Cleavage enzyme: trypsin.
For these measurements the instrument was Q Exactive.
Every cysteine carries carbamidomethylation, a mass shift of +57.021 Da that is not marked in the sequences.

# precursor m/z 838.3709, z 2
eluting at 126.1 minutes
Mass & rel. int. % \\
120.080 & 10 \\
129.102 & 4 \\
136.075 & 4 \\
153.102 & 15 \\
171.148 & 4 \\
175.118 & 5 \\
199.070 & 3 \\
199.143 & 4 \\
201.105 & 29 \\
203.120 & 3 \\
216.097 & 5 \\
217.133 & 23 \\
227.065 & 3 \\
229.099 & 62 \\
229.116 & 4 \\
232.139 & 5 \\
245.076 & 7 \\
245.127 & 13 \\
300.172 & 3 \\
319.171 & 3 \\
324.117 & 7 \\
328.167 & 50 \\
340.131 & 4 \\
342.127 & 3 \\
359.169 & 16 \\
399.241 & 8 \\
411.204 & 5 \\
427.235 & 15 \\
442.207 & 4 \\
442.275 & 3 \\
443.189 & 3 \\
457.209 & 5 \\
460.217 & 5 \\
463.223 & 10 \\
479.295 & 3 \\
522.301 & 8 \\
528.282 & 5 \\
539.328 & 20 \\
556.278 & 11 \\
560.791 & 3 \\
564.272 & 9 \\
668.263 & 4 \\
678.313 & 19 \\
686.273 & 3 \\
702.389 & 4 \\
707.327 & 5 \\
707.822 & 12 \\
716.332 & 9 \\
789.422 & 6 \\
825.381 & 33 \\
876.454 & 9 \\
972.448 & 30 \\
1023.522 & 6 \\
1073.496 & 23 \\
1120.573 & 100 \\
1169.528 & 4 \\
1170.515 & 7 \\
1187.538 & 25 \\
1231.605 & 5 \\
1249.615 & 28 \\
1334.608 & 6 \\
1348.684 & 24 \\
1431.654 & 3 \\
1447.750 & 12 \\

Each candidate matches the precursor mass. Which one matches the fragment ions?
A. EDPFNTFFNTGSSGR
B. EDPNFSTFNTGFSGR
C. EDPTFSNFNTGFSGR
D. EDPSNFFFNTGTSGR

EDPFNTFFNTGSSGR, candidate A. Matched b and y ion counts: 15 for A, 9 for B, 8 for C and 8 for D.

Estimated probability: 0.99
Ions assigned: 120.080 -> imm F; 175.118 -> y1; 227.065 -> b2-H2O; 232.139 -> y2; 245.076 -> b2; 319.171 -> y3; 324.117 -> b3-H2O; 342.127 -> b3; 359.169 -> int PFN; 460.217 -> int PFNT; 463.223 -> y5; 564.272 -> y6; 678.313 -> y7; 686.273 -> b6-H2O; 707.327 -> y13-H2O^2; 707.822 -> y13-NH3^2; 716.332 -> y13^2; 825.381 -> y8; 972.448 -> y9; 1073.496 -> y10; 1169.528 -> y11-H2O; 1170.515 -> y11-NH3; 1187.538 -> y11; 1334.608 -> y12; 1431.654 -> y13